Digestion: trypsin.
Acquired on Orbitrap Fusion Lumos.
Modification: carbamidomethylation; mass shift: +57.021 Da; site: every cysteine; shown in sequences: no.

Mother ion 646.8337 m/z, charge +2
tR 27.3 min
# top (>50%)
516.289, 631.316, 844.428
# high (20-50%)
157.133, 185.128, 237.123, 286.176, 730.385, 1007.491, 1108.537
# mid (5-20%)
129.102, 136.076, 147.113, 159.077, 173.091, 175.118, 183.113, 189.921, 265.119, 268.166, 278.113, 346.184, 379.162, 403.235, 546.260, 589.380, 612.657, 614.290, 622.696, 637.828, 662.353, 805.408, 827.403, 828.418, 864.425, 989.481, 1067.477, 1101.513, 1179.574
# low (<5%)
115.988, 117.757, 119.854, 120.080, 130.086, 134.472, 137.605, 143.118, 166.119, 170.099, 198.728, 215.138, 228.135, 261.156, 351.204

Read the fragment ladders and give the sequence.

Charge 2+ and m/z 646.8337 put the neutral mass of the precursor at 1291.653 Da.

Take water plus a proton (19.018) as the start and read the y series from the C-terminus:
y1 175.118: +156.100 = R
y3 346.184: +171.066 = possibly G + N (order not shown)
y5 516.289: +170.105 = possibly A + V, or G + L/I (order not shown)
y6 631.316: +115.027 = tentatively D
y7 730.385: +99.069 = V
y8 844.428: +114.043 = N
y9 1007.491: +163.063 = Y
y10 1108.537: +101.046 = T
y11 1179.574: +71.037 = A
Between the last y ion and the whole peptide (MH+): 113.09 = L/I

The b series is read from the N-terminus and starts from a proton (1.007):
b2 185.128: +184.121 = possibly A + L/I (order not shown)
b3 286.176: +101.048 = T
b ion 662.353: +376.177 = an unassigned stretch

These steps get as far as LATYNV[115.027 Da][170.105 Da][171.066 Da]R, leaving the gaps open. L = Leu or Ile.

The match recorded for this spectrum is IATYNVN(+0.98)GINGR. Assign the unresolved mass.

115.027 = N(+0.98) (calculated 115.027)
170.105 = GI (calculated 170.106)
171.066 = NG (calculated 171.064)
Whole peptide: calculated 1291.652 Da, measured 1291.653.

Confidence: 99%
Peak labels: 136.076 -> imm. Y | 157.133 -> a(2) | 173.091 -> AT internal | 175.118 -> y(1) | 185.128 -> b(2) | 228.135 -> IN internal | 237.123 -> TY-CO internal | 265.119 -> TY internal | 268.166 -> b(3)-H2O | 278.113 -> YN internal | 286.176 -> b(3) | 346.184 -> y(3) | 379.162 -> TYN internal | 516.289 -> y(5) | 546.260 -> b(5)-NH3 | 614.290 -> y(6)-NH3 | 631.316 -> y(6) | 637.828 -> parent-H2O++ | 662.353 -> b(6) | 730.385 -> y(7) | 827.403 -> y(8)-NH3 | 844.428 -> y(8) | 1007.491 -> y(9) | 1101.513 -> b(11)-NH3 | 1108.537 -> y(10) | 1179.574 -> y(11)